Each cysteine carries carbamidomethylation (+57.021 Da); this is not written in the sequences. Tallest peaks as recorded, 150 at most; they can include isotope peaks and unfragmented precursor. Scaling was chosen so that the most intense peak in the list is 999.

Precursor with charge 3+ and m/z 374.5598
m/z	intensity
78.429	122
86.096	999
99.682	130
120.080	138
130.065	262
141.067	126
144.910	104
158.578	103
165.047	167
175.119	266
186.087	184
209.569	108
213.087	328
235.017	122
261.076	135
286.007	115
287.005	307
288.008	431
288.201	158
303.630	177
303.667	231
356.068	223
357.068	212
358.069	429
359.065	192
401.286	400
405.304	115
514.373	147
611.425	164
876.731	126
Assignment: ANPDLPILIR 99%
Modified residues: none; Explained intensity: 34%; Bonds covered: 6 of 9; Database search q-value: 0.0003; Protein match: NADH dehydrogenase [ubiquinone] 1 alpha subcomplex subunit 2 (NDUFA2, O43678)
Peak identities:
- 175.12: y1
- 288.20: y2
- 401.29: y3
- 514.37: y4
- 611.43: y5
- 186.09: b2
- 86.10: imm. L/I

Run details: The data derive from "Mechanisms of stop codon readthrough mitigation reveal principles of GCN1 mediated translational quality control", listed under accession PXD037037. The study covers Caenorhabditis elegans and Homo sapiens. The protease used was trypsin. MS2 spectra: HCD, acquired on Q Exactive HF.